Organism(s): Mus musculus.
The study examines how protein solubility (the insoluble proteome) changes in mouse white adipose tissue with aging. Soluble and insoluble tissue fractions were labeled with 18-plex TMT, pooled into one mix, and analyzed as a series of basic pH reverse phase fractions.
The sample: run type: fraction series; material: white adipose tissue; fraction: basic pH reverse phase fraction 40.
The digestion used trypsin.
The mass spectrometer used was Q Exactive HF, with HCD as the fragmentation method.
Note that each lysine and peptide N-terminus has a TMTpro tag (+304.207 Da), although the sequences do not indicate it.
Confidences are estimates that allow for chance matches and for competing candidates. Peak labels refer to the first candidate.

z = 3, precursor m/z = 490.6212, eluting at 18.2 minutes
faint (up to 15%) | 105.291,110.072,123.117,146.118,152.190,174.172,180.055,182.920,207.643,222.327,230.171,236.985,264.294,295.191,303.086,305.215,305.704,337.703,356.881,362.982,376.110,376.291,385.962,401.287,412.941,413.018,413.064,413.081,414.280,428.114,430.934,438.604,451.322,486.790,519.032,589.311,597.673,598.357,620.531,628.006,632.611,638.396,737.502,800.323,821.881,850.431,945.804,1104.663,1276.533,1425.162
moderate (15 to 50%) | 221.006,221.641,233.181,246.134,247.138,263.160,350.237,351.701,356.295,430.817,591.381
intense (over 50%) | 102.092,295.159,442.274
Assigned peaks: y1 +K (451.322); y2 +M[Oxidation] (598.357); b1 +H (442.274); b1^2+ (221.641); b2 +M[Oxidation] (589.311); b2^2+ (295.159); b3^2+ +L (351.701); y3-CH4SO (591.381); b3-CH4SO (638.396); a1 (414.280); Imm-H (110.072); tag ion (305.215)
Top candidate: HM[Oxidation]LIGM[Oxidation]K (prob. 90%)
Mods: oxidation on M2 and oxidation on M6
Theoretical neutral mass: 1468.8391 Da
Precursor error: +1.8 ppm
Matched intensity: 35%
Cleavages seen: 5 of 6
Observed mass: 1468.842 Da